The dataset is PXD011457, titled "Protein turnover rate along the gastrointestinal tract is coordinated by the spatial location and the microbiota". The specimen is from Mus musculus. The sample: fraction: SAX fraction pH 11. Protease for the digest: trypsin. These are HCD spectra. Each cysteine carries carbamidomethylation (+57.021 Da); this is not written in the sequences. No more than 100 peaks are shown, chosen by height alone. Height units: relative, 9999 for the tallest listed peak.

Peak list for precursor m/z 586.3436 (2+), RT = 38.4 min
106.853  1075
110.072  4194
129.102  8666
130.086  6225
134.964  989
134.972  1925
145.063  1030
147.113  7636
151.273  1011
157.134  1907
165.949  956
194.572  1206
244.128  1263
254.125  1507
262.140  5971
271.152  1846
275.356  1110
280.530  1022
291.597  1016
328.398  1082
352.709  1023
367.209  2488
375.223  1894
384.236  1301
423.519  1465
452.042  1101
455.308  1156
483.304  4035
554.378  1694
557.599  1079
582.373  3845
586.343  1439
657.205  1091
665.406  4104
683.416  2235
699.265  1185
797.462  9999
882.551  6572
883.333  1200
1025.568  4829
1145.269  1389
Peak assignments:
mz,ion
147.113,y1 +K
262.140,y2 +D
375.223,y3 +L
271.152,b2 +NR
384.236,b3 +L
483.304,b4 +V
582.373,b5 +V
683.416,b6 +T
797.462,b7 +N
1025.568,b9 +LD
129.102,y1-H2O
130.086,y1-NH3
244.128,y2-H2O
254.125,b2-NH3
367.209,b3-NH3
665.406,b6-H2O
455.308,a4
554.378,a5
586.343,precursor++
Sequence: NRLVVTNLDK, high
Precursor mass error: +0.5 ppm; Explained intensity: 68%; From protein: Nck-associated protein 1 (Nckap1, P28660); Observed mass: 1170.673 Da; Order taken from the database: N1-R2